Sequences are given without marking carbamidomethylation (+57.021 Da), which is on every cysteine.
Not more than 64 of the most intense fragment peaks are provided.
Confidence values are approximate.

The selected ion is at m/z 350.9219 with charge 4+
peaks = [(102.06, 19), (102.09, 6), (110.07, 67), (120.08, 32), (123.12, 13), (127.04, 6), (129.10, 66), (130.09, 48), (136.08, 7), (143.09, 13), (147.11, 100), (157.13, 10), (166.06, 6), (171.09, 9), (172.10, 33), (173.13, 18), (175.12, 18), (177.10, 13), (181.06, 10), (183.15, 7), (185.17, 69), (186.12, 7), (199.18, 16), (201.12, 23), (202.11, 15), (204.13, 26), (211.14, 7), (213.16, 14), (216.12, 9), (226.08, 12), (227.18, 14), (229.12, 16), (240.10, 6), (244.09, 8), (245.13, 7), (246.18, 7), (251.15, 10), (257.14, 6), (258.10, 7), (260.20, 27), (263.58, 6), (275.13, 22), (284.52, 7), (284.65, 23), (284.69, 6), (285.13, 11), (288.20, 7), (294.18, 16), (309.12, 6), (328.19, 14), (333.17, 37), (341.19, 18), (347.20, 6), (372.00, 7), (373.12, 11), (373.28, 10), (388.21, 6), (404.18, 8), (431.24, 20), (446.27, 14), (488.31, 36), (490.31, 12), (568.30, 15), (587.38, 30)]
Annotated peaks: 147.11 [y1+], 110.07 [imm(H)], 129.10 [y1-H2O+], 130.09 [y1-NH3+], 120.08 [imm(F)], 284.65 [y4++], 431.24 [y3+], 102.06 [a1+], 341.19 [y5++], 294.18 [y2+], 568.30 [y4+], 226.08 [b2-H2O+], 373.12 [b3-H2O+], 216.12 [y3++], 244.09 [b2+], 388.21 [internal IHH]
Sequence: ENM(+15.99)ESLIHHFK (99%)
Mods: oxidation on M3; Theoretical neutral mass: 1399.6554 Da; Precursor mass error: +2.2 ppm; Intensity explained: 41%; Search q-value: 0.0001; Observed mass: 1399.658 Da; Order taken from the database: E1-N2, M3-L6

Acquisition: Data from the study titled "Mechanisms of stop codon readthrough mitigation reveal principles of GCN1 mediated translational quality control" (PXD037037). The study's record names Caenorhabditis elegans and Homo sapiens. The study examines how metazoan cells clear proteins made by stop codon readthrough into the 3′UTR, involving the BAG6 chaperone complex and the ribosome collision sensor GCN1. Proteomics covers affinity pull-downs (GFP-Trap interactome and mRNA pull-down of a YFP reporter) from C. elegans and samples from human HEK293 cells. The digesting enzyme was trypsin. Setup: Q Exactive HF, HCD.